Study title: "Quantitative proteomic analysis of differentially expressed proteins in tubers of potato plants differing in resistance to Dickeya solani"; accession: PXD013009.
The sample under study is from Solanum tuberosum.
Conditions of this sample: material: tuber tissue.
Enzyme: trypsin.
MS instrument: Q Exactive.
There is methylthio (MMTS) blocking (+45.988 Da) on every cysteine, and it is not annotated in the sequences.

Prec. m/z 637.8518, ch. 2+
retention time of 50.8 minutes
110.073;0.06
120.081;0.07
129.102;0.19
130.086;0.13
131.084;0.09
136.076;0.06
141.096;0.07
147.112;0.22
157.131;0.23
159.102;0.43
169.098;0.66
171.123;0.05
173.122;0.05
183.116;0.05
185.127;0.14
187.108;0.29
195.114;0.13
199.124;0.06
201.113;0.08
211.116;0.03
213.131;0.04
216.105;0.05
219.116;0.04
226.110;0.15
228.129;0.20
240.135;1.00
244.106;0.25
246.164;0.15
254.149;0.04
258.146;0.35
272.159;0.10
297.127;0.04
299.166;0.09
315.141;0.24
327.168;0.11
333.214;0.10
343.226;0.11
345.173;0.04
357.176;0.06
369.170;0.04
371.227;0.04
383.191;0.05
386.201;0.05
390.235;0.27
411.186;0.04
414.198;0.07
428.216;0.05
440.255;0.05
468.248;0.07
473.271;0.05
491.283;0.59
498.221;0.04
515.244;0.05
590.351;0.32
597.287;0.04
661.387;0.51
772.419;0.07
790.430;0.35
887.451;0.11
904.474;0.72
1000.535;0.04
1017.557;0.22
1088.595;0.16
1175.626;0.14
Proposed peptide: VSALNEAVTGSVK
Est. probability: 99%
Mods: none
Monoisotopic mass: 1273.6878 Da
Precursor error: +1.0 ppm
Backbone bonds with an ion: 11 of 12
Protein match: PITH domain-containing protein (KY290_033961, A0ABQ7U374)
Organism: Solanum tuberosum
Precursor neutral mass: 1273.689 Da
Order taken from the database: S11-V12
Marked peaks:
b3-H2O: 240.135
y9: 904.474
b2-H2O: 169.098
y5: 491.283
y7: 661.387
b3: 258.146
y8: 790.430
y6: 590.351
b2: 187.108
y4: 390.235
y1: 147.112
y10: 1017.557
y1-H2O: 129.102
y11: 1088.595
int. AL: 185.127
y12: 1175.626
y1-NH3: 130.086
y9-NH3: 887.451
int. SAL: 272.159
y3: 333.214
b5-NH3: 468.248
int. NEAV: 414.198
y8-H2O: 772.419
int. LNE: 357.176
int. SALN: 386.201
int. ALNE: 428.216
y5-H2O: 473.271
b4: 371.227
b6-NH3: 597.287
int. SAL-H2O: 254.149
y10-NH3: 1000.535